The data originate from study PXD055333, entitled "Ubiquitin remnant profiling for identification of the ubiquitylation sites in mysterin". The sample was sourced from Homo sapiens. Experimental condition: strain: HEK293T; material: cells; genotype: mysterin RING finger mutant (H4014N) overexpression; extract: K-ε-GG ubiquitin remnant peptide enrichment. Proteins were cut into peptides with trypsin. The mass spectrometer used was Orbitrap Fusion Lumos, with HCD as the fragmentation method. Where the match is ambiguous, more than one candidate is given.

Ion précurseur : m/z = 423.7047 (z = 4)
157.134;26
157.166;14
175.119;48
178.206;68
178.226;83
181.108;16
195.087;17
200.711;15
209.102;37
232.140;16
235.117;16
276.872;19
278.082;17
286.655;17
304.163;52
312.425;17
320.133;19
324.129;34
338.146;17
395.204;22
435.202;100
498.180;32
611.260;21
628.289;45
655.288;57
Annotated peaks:
435.202  y3
655.288  y5
304.163  y2
175.119  y1
209.102  b2
498.180  b4
611.260  b5
320.133  b3-H2O
338.146  b3
181.108  a2
Proposed peptides:
1. HAEC[+57.0215]LK[+114.0429]ALGYMER, 99%
Modified residues: carbamidomethylation on C4 and a diglycine remnant of ubiquitin on K6
Monoisotopic mass: 1690.7919 Da
Precursor error: -1.3 ppm
Bond coverage: 8 of 12
Protein match: General transcription factor 3C polypeptide 3 (GTF3C3, Q9Y5Q9)
Measured neutral mass: 1690.790 Da
Order taken from the database: H1-A2, K6-L8, G9-Y10